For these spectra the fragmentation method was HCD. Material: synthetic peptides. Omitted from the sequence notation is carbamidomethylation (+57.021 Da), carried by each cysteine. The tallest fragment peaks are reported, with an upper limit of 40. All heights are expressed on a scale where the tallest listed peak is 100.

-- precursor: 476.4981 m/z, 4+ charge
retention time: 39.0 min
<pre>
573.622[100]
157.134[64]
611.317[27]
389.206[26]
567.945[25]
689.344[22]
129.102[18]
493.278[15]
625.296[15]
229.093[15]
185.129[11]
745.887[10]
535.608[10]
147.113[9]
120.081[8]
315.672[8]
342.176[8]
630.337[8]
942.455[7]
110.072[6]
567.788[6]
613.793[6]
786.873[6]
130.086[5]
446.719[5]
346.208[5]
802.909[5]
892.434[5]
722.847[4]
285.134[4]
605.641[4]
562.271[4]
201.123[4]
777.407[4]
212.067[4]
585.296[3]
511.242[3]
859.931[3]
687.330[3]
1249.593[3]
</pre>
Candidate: AINNIKDLEDFHFAQK
Conf.: very strong, 99%
Mods: none; Theoretical neutral mass: 1901.9636 Da; Neutral mass: 1901.963 Da
Fragment annotation: 110.072 Imm-H, 120.081 Imm-F, 129.102 y1-H2O, 130.086 y1-NH3, 147.113 y1, 157.134 a2, 185.129 b2, 229.093 internal-NN, 285.134 internal-FH, 315.672 y5 2+, 342.176 internal-INN, 346.208 y3, 389.206 y6 2+, 446.719 y7 2+, 493.278 y4, 511.242 y8 2+, 535.608 y13 3+, 567.788 y9 2+, 573.622 y14 3+, 611.317 y15 3+, 625.296 y10 2+, 630.337 y5, 689.344 y11 2+, 745.887 y12 2+, 777.407 y6, 802.909 y13 2+, 859.931 y14 2+, 892.434 y7, 1249.593 y10